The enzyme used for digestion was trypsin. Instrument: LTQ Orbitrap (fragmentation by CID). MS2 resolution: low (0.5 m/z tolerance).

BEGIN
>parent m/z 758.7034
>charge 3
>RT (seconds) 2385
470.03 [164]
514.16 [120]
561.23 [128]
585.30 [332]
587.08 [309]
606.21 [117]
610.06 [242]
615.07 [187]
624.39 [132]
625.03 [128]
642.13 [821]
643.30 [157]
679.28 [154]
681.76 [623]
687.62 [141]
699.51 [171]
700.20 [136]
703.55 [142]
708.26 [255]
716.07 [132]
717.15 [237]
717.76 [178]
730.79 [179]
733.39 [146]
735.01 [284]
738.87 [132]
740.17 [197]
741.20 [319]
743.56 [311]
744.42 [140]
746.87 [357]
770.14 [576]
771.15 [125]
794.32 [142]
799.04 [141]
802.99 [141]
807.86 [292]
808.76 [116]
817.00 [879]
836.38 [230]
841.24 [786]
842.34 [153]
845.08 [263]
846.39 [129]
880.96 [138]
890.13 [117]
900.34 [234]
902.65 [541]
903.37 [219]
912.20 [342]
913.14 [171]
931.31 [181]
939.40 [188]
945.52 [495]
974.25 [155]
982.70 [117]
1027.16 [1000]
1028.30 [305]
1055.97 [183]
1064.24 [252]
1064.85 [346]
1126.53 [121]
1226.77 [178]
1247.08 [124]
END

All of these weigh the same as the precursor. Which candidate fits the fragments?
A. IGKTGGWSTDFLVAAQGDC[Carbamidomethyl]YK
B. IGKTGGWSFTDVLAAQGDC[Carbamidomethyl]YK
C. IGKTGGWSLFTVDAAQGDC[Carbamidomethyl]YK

C - IGKTGGWSLFTVDAAQGDC[Carbamidomethyl]YK. The b and y ion matches total 17 for A, 18 for B and 22 for C.

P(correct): 0.99
Peaks accounted for: y(3) (470.03); b(6) (514.16); b(12)++ (624.39); y(5) (642.13); y(5) isotope (643.30); b(13)++ (681.76); y(12)++ (687.62); b(7) (700.20); b(14)-H2O++ (708.26); b(14)++ (717.15); y(6) (770.14); y(6) isotope (771.15); b(16)++ (817.00); y(7) (841.24); y(7) isotope (842.34); y(15)++ (880.96); b(9) (900.34); b(18)++ (902.65); y(8) (912.20); y(8) isotope (913.14); y(9) (1027.16); y(9) isotope (1028.30); b(20)++ (1064.85)